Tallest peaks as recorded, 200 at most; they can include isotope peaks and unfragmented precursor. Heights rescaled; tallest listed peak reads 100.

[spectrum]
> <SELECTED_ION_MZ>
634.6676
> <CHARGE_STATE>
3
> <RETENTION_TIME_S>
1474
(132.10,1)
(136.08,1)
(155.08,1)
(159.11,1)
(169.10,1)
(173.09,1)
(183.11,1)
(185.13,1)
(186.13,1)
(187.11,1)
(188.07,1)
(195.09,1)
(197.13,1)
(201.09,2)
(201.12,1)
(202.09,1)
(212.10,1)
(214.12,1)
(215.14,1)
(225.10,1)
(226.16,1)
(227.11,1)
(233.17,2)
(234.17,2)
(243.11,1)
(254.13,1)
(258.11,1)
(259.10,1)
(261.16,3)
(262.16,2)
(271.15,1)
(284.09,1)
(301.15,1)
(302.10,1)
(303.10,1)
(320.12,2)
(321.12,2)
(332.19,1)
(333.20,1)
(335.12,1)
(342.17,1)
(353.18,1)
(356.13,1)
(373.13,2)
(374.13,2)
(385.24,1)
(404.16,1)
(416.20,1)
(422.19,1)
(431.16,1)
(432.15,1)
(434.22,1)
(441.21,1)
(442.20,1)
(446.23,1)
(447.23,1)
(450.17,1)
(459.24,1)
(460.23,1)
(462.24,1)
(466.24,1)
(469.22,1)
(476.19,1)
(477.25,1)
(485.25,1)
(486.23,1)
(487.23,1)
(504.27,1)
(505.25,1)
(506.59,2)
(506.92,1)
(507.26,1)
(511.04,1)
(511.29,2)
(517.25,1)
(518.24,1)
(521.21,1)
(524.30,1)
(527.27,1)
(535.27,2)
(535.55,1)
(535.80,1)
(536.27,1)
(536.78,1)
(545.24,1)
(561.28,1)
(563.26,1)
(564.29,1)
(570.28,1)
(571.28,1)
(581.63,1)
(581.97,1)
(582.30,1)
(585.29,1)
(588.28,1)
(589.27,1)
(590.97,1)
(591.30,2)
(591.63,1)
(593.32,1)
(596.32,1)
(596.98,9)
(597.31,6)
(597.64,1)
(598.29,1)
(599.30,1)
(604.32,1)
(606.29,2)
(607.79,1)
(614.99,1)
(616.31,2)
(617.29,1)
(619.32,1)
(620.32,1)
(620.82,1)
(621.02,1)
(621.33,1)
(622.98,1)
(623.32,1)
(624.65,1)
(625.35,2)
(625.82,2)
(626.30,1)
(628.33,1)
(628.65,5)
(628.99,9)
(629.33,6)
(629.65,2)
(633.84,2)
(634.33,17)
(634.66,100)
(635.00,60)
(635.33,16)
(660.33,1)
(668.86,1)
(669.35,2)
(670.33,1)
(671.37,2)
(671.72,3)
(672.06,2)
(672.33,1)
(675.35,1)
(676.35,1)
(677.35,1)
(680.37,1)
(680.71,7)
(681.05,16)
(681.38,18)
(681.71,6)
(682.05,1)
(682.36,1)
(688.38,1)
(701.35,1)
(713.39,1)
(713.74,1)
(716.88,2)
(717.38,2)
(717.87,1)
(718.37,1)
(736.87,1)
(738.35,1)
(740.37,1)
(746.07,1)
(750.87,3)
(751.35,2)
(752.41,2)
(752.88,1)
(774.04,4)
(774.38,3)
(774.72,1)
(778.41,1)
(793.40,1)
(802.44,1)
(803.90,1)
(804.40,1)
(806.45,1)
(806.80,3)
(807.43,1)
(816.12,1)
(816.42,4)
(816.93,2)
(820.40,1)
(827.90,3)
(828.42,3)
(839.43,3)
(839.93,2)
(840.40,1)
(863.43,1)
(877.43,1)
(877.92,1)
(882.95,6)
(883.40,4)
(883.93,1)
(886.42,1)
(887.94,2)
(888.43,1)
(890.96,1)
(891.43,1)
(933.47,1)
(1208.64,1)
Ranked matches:
- NRQAGAAGSRMNFRPGVL	99%
Modified residues: none
Formula: C79H132N30O23S
Calculated mass: 1900.9802 Da
Error: +0.4 ppm
Explained intensity: 49%
Cleavages seen: 11 of 17
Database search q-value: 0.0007
Organism: Homo sapiens
Fragment assignments: 132.10 y_1, 136.08 b_2^2, 227.11 b_4-NH3^2, 254.13 b_2-NH3, 271.15 b_2, 385.24 y_4, 485.25 b_10^2, 524.30 y_5-NH3, 527.27 b_5, 536.78 y_9-NH3^2, 598.29 b_6, 599.30 b_12-NH3^2, 607.79 b_12^2, 628.65 p-H2O^3, 628.99 p-NH3^3, 629.33 p-NH3^3 isotope, 629.65 p-NH3^3 2nd isotope, 634.66 p^3, 635.00 p^3 isotope, 635.33 p^3 2nd isotope, 669.35 b_7, 671.37 y_6-NH3, 672.33 b_13-H2O^2, 688.38 y_13^2, 716.88 y_14^2, 717.38 y_14^2 isotope, 717.87 y_14^2 2nd isotope, 718.37 y_14^2 3rd isotope, 750.87 b_14-NH3^2, 752.41 y_15^2, 802.44 y_7, 807.43 y_16-H2O^2, 816.42 y_16^2, 816.93 y_16^2 isotope, 827.90 b_16-NH3^2, 828.42 b_16-NH3^2 isotope, 877.43 b_17-NH3^2, 933.47 y_8

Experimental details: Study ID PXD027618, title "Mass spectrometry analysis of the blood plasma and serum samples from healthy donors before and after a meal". The origin of the sample is Homo sapiens. The sample: material: blood serum; clinical group: healthy; extract: endogenous peptides (below 10 kDa ultrafiltrate, C18 desalted). These are peptides measured without any protease digest. The measurements were made on Q Exactive HF.